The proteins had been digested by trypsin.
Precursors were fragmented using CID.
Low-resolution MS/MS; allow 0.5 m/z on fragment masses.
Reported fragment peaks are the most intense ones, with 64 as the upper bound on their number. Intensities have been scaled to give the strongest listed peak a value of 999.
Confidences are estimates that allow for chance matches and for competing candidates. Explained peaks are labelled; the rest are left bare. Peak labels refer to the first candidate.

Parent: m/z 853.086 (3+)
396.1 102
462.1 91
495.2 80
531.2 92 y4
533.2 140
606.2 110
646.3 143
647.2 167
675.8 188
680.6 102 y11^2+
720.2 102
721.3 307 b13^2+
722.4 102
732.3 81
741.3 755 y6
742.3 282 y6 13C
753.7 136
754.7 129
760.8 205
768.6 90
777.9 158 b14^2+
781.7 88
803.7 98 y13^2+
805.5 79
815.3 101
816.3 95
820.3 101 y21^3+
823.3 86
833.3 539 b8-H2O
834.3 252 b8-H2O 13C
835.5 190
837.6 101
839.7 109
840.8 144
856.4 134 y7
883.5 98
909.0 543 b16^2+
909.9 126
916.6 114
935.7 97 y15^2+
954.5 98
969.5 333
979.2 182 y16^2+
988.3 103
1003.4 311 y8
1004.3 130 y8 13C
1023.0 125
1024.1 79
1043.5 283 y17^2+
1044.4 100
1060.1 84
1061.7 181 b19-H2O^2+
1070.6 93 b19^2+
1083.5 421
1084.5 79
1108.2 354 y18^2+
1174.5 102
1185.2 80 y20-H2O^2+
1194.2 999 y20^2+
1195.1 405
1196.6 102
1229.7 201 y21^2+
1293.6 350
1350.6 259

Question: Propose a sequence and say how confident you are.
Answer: VAGDEESYTVFKDLFDPIIQDR
Conf.: 0.99

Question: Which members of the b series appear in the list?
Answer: b13, b14, b16 and b19.